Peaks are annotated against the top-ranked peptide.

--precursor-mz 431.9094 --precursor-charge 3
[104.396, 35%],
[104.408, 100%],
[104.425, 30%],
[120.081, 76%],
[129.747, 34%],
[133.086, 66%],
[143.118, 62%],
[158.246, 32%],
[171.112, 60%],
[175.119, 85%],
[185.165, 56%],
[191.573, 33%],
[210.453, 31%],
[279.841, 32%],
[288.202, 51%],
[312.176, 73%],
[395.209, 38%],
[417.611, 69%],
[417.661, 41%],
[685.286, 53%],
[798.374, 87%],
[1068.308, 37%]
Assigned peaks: y1 at 175.119; y2 at 312.176; y5 at 685.286; y6 at 798.374; b2 at 171.112; a2 at 143.118
Sequence: LGLVIIDEEHR 99%
Elemental formula: C57H96N16O18
Calculated monoisotopic mass: 1292.7089 Da
Backbone bonds with an ion: 5 of 10
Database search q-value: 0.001
Organism: Bordetella bronchiseptica

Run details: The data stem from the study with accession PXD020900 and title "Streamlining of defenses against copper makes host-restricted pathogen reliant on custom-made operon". The sample comes from Bordetella bronchiseptica. Sample details: material: cells; medium: Stainer-Scholte medium. enzyme=trypsin. Recorded on Q Exactive.